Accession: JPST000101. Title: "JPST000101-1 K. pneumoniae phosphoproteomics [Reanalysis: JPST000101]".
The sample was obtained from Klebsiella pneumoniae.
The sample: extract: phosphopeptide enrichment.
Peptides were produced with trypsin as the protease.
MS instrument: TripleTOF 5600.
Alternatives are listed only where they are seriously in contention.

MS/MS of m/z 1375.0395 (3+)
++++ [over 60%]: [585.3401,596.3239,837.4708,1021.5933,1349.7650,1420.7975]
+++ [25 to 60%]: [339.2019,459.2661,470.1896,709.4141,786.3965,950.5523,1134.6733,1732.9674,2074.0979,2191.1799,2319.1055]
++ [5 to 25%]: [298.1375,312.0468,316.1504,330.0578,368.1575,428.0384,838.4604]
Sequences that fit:
  QAADTPEIQQLQQQVEQNPEDAQLASQLALQLHQVGR - 0.50
  QAADTPQIQQLQQQVEQNPEDAQLASQLALQLHQVGR picked at isotope +1 - 0.35
More than one sequence is compatible with the scan.
Observed mass: 4122.097 Da
Marked peaks (first sequence):
mz,ion
368.1575,b4-H2O
459.2661,y4
470.1896,b5-NH3
596.3239,y5
709.4141,y6
837.4708,y7
950.5523,y8
1021.5933,y9
1134.6733,y10
1349.7650,y12
1420.7975,y13
1732.9674,y16
2074.0979,y19